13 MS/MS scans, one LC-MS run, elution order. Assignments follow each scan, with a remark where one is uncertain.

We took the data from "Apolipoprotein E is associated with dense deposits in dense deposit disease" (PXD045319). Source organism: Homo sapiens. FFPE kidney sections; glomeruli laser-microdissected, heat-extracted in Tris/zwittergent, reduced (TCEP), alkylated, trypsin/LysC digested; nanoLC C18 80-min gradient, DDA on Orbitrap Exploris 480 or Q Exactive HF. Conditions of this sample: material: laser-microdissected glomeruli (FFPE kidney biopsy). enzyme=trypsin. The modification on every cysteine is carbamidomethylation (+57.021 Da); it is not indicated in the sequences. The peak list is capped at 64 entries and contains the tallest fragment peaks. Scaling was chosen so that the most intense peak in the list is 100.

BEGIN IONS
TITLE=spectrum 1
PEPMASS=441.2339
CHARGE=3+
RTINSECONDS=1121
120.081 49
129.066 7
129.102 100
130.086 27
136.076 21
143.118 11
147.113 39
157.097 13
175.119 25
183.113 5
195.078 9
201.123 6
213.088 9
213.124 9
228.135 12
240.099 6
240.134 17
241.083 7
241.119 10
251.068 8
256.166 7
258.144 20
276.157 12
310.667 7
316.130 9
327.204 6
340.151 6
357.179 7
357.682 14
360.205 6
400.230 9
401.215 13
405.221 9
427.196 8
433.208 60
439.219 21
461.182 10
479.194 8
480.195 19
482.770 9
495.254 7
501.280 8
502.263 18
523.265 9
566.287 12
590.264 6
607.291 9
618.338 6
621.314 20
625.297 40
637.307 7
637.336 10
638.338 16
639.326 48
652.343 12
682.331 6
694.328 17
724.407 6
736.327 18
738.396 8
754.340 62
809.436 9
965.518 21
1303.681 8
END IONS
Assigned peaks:
175.119: y1 +R
401.215: y3 +PQ[Deamidated]
502.263: y4 +T
639.326: y5 +H
738.396: y6 +V
809.436: y7 +A
405.221: y7^2
965.518: y9 +GV
357.179: b3 +QEV
621.314: y5-H2O
240.099: b2-H2O
241.083: b2-NH3
340.151: b3-NH3
495.254: b5-H2O
566.287: b6-H2O
228.135: int. GVA
256.166: int. VGV
327.204: int. VGVA
Sequence: QEVGVAVHTPQ[Deamidated]R (firm, 98%)
Error: +0.9 ppm | From protein: Laminin subunit alpha-5 (LAMA5, O15230)

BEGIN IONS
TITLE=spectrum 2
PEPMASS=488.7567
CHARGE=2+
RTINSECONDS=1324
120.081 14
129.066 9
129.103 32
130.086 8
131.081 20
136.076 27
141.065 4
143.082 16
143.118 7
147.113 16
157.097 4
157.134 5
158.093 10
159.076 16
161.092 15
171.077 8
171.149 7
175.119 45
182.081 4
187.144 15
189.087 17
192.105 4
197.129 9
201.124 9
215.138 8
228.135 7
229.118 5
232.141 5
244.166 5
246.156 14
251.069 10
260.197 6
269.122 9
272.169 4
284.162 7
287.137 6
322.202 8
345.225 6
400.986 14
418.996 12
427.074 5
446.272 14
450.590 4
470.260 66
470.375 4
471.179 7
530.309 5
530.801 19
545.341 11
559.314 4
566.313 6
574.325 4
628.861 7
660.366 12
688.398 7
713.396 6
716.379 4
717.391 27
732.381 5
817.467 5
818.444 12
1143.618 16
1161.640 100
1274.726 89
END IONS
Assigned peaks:
175.119: y1 +R
232.141: y2 +G
345.225: y3 +L
545.341: y5 +SI
660.366: y6 +N[Deamidated]
717.391: y7 +G
818.444: y8 +T
159.076: b2 +SA
158.093: y1-NH3
141.065: b2-H2O
131.081: a2
Sequence: SATGN[Deamidated]SILGR (firm, 99%)
Error: +0.3 ppm

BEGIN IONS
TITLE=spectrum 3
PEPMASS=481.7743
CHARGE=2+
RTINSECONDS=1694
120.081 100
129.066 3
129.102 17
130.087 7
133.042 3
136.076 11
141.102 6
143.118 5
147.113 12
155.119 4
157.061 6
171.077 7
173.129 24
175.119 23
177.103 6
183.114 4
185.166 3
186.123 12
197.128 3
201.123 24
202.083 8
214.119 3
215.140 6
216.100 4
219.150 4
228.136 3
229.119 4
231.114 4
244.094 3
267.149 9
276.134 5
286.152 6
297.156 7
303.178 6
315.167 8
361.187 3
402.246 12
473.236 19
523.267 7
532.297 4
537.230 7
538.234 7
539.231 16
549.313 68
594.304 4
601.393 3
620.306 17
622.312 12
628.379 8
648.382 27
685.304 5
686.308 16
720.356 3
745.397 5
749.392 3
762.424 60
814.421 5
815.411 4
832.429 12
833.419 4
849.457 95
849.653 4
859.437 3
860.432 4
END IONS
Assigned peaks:
175.119: y1 +R
303.178: y2 +Q
402.246: y3 +V
549.313: y4 +F
648.382: y5 +V
762.424: y6 +N
849.457: y7 +S
201.123: b2 +IS
315.167: b3 +N
286.152: y2-NH3
745.397: y6-NH3
832.429: y7-NH3
183.114: b2-H2O
297.156: b3-H2O
173.129: a2
186.123: int. NV-CO
202.083: int. SN
214.119: int. NV
228.136: int. VQ
361.187: int. NVF
120.081: imm(F)
Sequence: ISNVFVQR (firm, 99%)
Error: -0.5 ppm

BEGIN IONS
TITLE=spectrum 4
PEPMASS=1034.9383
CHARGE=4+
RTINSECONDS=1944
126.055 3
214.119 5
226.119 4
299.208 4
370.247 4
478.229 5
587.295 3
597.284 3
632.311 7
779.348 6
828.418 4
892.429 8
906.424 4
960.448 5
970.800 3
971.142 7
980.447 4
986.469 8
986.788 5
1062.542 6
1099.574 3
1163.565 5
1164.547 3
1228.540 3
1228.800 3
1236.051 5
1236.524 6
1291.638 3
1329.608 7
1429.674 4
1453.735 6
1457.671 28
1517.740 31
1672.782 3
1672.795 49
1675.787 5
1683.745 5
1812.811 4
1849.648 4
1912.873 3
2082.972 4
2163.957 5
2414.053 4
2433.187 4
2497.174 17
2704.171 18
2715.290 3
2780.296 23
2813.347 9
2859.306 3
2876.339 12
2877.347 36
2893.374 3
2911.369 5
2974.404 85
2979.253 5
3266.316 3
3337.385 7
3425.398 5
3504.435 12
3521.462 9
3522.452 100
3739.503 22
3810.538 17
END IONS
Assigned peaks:
1672.795: y16
2704.171: y26
2979.253: y28 +CN[Deamidated]
3425.398: y32
3522.452: y33 +P
3739.503: y35 +GC
3810.538: y36 +A
214.119: b3 +GVG
1329.608: y12-NH3
3504.435: y33-H2O
597.284: b7-H2O
Sequence: GVGLAGCPSACQCN[Deamidated]PHGSYGGTCDPATGQCSCRPGVGGLR (speculative, 35%); GVGLAGCPSACQ[Deamidated]CNPHGSYGGTCDPATGQCSCRPGVGGLR (speculative, 15%)

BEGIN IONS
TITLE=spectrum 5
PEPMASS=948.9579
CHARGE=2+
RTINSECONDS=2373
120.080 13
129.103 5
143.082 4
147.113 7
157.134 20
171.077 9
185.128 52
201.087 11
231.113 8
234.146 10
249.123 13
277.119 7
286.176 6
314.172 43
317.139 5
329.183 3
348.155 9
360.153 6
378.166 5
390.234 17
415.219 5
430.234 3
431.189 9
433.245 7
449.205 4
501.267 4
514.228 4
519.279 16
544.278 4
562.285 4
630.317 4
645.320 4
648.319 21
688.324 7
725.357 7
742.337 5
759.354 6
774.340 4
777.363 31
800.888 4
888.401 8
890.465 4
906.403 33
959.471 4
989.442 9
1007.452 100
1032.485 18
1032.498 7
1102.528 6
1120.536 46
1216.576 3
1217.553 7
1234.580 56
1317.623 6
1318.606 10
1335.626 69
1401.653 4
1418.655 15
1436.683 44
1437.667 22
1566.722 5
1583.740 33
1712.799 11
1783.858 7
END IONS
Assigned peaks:
147.113: y1 +K
234.146: y2 +S
390.234: y3 +K[Formyl]
519.279: y4 +E
648.319: y5 +E
906.403: y7 +EE
1007.452: y8 +T
1234.580: y10 +NL
1335.626: y11 +T
1436.683: y12 +T
1583.740: y13 +F
1712.799: y14 +E
185.128: b2 +IA
314.172: b3 +E
562.285: b5 +FT
890.465: b8 +TNL
1120.536: b10 +TE
129.103: y1-H2O
501.267: y4-H2O
630.317: y5-H2O
888.401: y7-H2O
989.442: y8-H2O
1216.576: y10-H2O
1217.553: y10-NH3
1317.623: y11-H2O
1318.606: y11-NH3
1418.655: y12-H2O
1566.722: y13-NH3
544.278: b5-H2O
645.320: b6-H2O
1102.528: b10-H2O
157.134: a2
286.176: a3
201.087: int. AE
231.113: int. FT-H2O
249.123: int. FT
277.119: int. EF
329.183: int. TNL
348.155: int. AEF
360.153: int. EFT-H2O
378.166: int. EFT
449.205: int. AEFT
120.080: imm(F)
Sequence: IAEFTTNLTEEEEK[Formyl]SK (good, 90%)
Error: +0.6 ppm | From protein: Myosin-9 (MYH9, P35579)

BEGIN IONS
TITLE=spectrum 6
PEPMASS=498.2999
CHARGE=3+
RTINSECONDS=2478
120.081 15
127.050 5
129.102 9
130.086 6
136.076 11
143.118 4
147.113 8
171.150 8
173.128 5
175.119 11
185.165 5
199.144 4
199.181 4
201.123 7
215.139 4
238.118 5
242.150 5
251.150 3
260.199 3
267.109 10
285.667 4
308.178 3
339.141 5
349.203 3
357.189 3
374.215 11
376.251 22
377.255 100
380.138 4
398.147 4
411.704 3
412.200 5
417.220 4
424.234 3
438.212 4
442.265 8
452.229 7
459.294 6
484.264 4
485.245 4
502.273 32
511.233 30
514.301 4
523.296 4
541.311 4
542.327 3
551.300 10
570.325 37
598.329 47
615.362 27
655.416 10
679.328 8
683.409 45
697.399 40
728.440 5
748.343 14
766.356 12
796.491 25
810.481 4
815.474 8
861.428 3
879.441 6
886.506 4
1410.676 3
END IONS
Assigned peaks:
147.113: y1 +K
260.199: y2 +L
541.311: y5 +GSH
598.329: y6 +G
697.399: y7 +V
349.203: y7^2
810.481: y8 +L
442.265: b4
570.325: b5 +Q
285.667: b5^2
683.409: b6 +L
796.491: b7 +L
129.102: y1-H2O
130.086: y1-NH3
523.296: y5-H2O
542.327: a5
655.416: a6
339.141: int. GGSH
Sequence: K[Methyl]GLEQLLVGGSHLK (fair, 80%); KGLE[Methyl]QLLVGGSHLK (speculative, 10%)
From protein: Collagen alpha-1(VI) chain (COL6A1, P12109)

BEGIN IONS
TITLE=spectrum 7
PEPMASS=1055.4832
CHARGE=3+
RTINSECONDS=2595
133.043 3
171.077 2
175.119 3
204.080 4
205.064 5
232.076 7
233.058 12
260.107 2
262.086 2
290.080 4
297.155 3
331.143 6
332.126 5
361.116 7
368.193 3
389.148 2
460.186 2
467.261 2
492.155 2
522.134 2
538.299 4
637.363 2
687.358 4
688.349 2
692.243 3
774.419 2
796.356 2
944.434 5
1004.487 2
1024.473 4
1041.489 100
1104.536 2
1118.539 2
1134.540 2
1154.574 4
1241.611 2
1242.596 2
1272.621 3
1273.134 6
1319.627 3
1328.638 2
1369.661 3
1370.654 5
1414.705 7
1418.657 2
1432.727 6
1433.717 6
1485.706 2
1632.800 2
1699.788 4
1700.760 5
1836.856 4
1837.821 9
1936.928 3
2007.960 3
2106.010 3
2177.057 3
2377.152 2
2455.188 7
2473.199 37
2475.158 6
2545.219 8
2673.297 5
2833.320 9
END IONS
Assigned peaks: no ion series assigned
Sequence: no reliable match

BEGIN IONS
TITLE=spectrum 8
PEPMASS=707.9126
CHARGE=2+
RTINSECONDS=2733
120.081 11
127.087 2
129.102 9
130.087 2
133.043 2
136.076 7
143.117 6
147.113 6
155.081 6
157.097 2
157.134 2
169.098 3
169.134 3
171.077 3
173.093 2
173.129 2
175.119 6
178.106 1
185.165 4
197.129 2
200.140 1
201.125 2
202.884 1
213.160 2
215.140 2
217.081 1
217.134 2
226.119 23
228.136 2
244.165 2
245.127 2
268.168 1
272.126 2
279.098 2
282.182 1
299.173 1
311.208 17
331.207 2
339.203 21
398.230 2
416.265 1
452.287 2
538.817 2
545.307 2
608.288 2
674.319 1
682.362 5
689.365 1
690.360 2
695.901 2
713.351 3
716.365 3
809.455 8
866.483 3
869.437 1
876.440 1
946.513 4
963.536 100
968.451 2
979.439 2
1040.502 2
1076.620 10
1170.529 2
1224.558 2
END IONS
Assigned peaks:
175.119: y1 +R
416.265: y3 +QL
545.307: y4 +E
682.362: y5 +H
398.230: y6^2 +I
866.483: y7 +A
963.536: y8 +P
1076.620: y9 +L
538.817: y9^2
155.081: b2 +[Delta:H(2)C(2)]-AG
226.119: b3 +A
339.203: b4 +L
452.287: b5 +L
946.513: y8-NH3
127.087: a2
311.208: a4
169.098: int. PA
282.182: int. LPA
Sequence: [Delta:H(2)C(2)]-AGALLPAIHEQLR (good, 85%)
Error: +1.0 ppm | From protein: Laminin subunit alpha-5 (LAMA5, O15230)

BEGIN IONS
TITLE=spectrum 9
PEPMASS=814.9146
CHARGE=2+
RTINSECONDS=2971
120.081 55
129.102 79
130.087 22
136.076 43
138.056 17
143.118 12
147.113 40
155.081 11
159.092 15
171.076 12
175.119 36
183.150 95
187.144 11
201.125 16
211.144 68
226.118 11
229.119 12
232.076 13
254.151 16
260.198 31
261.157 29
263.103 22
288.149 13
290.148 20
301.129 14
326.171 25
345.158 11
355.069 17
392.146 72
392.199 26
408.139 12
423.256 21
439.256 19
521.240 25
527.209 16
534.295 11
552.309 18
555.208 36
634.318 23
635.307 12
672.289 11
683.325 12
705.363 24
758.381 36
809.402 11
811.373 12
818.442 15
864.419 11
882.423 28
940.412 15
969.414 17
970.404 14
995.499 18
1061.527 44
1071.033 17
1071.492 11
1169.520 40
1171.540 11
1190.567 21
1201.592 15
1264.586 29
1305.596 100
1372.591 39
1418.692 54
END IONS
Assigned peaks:
147.113: y1 +K
261.157: y2 +N
392.199: y3 +M
521.240: y4 +E
634.318: y5 +L
705.363: y6 +A
818.442: y7 +L
1061.527: y9 +N[Deamidated]Q
1190.567: y10 +E
1305.596: y11 +D
1418.692: y12 +I
758.381: y13^2 +P
211.144: b2 +LP
439.256: b4 +ID
683.325: b6 +EN[Deamidated]
811.373: b7 +Q
995.499: b9 +LA
129.102: y1-H2O
130.087: y1-NH3
183.150: a2
201.125: int. ID-CO
229.119: int. ID
326.171: int. PID
Sequence: LPIDEN[Deamidated]QLALEMNK (good, 85%); LPIDENQ[Deamidated]LALEMNK (speculative, 10%)
Error: +1.2 ppm | From protein: Neprilysin (MME, P08473)

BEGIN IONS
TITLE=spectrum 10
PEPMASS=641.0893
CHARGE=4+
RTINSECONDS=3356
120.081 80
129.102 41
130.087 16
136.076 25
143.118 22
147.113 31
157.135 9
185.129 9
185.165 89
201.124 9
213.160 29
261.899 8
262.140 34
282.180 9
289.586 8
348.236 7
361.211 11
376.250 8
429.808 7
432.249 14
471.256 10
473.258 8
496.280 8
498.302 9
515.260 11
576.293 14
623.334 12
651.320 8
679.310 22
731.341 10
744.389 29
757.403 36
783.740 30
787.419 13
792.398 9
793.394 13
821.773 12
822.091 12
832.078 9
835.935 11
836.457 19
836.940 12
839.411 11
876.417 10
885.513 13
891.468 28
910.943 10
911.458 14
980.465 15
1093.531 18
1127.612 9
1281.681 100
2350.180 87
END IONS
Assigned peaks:
147.113: y1 +K
262.140: y2 +D
361.211: y3 +V
432.249: y4 +A
757.403: y7 +DPL
885.513: y8 +K
1127.612: y10 +NQ
787.419: y14^2
835.935: y15^2 +P
783.740: y20^3
213.160: b2 +VL
744.389: b6
891.468: b7 +F
129.102: y1-H2O
130.087: y1-NH3
185.165: a2
157.135: int. LA-CO
185.129: int. LA
282.180: int. PLA
496.280: int. PLAVD
120.081: imm(F)
Sequence: VLMEK[Methyl]EFPGFLENQKDPLAVDK (tentative, 55%); VLME[Methyl]KEFPGFLENQKDPLAVDK (speculative, 15%); VLMEKE[Methyl]FPGFLENQKDPLAVDK (speculative, 15%)
From protein: Protein S100-A10 (S100A10, P60903)

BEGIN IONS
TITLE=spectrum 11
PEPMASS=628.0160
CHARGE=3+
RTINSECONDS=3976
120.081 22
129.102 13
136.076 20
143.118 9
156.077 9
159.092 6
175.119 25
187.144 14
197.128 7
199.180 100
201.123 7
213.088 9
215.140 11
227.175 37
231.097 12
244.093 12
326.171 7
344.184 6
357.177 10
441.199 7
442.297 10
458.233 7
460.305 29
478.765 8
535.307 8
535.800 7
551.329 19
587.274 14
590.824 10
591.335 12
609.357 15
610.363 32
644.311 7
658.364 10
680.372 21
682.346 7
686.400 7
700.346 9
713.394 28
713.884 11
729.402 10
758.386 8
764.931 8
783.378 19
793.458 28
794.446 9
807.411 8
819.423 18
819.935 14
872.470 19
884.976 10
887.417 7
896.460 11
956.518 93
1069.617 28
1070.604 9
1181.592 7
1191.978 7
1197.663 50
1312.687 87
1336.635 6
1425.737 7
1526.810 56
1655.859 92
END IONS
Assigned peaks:
175.119: y1 +R
551.329: y4 +YAK[Methyl]
680.372: y5 +E
793.458: y6 +L
956.518: y7 +Y
478.765: y7^2
1069.617: y8 +L
535.307: y8^2
1197.663: y9 +Q
1312.687: y10 +D
713.394: y11^2 +I
1526.810: y12 +T
1655.859: y13 +E
884.976: y14^2 +L
227.175: b2 +LL
590.824: y9-NH3^2
819.423: y13-H2O^2
199.180: a2
187.144: int. TI-CO
197.128: int. TI-H2O
213.088: int. ET-H2O
215.140: int. TI
231.097: int. ET
244.093: int. DQ
326.171: int. LET-H2O
344.184: int. LET
357.177: int. IDQ
136.076: imm(Y)
Sequence: LLETIDQLYLEYAK[Methyl]R (good, 85%)
Error: +0.7 ppm | From protein: Alpha-actinin-1 (ACTN1, P12814)

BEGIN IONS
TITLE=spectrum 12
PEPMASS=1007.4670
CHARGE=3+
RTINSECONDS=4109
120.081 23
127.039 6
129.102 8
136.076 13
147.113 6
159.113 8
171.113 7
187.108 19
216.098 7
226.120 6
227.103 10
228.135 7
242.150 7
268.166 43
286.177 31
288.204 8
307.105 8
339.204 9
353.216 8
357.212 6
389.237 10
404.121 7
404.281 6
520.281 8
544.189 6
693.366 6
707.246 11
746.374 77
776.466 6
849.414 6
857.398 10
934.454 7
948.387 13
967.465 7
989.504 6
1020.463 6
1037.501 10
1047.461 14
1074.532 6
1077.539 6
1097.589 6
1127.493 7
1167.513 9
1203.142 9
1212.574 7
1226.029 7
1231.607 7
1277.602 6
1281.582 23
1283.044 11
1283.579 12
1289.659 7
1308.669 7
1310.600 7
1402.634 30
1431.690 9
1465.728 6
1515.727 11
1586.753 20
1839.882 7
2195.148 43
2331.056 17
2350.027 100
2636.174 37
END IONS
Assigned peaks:
147.113: y1 +K
389.237: y3 +LE
520.281: y4 +M
746.374: y6 +PE
1037.501: y8 +YQ
1281.582: y10 +DE
2350.027: y20
1226.029: y21^2 +T
1283.044: y22^2 +N
2636.174: y23 +A
187.108: b2 +VS
286.177: b3 +V
1308.669: b14
129.102: y1-H2O
857.398: y7-NH3
1020.463: y8-NH3
948.387: y15-NH3^2
268.166: b3-H2O
159.113: a2
171.113: int. VA
216.098: int. NT
226.120: int. QP
227.103: int. PE
357.212: int. SVVA
120.081: imm(F)
136.076: imm(Y)
Sequence: VSVVANTPSGPVEAFDFDEYQPEMLEK, carrying a sodium ion in place of a proton (+21.982 Da) at an undetermined site (good, 90%)
From protein: Collagen alpha-3(VI) chain (COL6A3, P12111)

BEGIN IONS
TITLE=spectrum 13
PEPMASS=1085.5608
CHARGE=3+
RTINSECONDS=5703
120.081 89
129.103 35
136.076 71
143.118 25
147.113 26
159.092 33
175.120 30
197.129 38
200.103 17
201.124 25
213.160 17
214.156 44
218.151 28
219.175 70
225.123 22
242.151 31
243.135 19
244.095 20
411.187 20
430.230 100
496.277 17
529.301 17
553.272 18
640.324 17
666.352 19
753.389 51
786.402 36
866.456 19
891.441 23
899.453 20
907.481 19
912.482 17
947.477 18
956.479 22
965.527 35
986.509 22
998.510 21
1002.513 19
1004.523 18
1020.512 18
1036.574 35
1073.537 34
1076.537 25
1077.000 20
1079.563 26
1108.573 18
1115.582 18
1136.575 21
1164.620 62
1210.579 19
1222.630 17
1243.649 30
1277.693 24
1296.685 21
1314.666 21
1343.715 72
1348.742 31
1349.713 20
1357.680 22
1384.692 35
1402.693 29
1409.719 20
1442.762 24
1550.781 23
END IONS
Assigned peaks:
147.113: y1 +K
218.151: y2 +A
430.230: y4 +PD
529.301: y5 +V
786.402: y8 +GAQ[Deamidated]
986.509: y10 +SL
1073.537: y11 +S
1243.649: y13 +GL
1002.513: b9
1115.582: b10 +L
1402.693: b13 +ESA
129.103: y1-H2O
201.124: y2-NH3
640.324: y6-H2O
1384.692: b13-H2O
891.441: b16-H2O^2
1079.563: precursor-H2O^3
242.151: int. LGA
120.081: imm(F)
136.076: imm(Y)
Sequence: ASLDRPFTNLESAFYSIVGLSSLGAQ[Deamidated]VPDAK (good, 85%)
Error: +3.0 ppm | From protein: Dolichyl-diphosphooligosaccharide--protein glycosyltransferase subunit 2 (RPN2, P04844)